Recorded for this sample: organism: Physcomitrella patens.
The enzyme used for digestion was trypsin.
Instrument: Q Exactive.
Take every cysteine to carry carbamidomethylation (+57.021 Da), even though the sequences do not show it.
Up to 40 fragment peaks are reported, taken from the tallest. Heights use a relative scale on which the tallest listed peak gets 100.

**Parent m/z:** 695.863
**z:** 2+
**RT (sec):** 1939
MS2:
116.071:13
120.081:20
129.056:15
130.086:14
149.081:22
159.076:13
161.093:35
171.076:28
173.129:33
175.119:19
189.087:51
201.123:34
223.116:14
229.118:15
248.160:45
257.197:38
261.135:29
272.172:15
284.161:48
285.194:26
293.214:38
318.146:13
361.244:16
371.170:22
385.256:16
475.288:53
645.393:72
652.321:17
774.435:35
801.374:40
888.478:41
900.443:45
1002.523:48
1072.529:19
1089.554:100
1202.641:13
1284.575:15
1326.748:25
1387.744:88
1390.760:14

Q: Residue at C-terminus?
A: Lysine, i.e. K.

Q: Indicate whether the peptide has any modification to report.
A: None.

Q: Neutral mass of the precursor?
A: 1389.711 Da; that is (m/z − 1.00728) times 2.

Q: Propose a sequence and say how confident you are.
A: TSLSNNEGINLTK
Estimated probability: 99%

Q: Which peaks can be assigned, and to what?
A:
mz,ion
130.086,y(1)-NH3
161.093,a(2)
171.076,b(2)-H2O
173.129,int. SL-CO
189.087,b(2)
201.123,int. SL
248.160,y(2)
284.161,b(3)-H2O
361.244,y(3)
475.288,y(4)
645.393,y(6)
774.435,y(7)
888.478,y(8)
1002.523,y(9)
1072.529,y(10)-NH3
1089.554,y(10)
1202.641,y(11)

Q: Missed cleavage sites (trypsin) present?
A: Zero.

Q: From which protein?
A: Protein TIC 214 (TIC214, Q6YXP5, Physcomitrium patens), residues 371 to 383; number of other genes with the same peptide: 1.

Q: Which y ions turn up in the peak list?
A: y2, y3, y4, y6, y7, y8, y9, y10 and y11.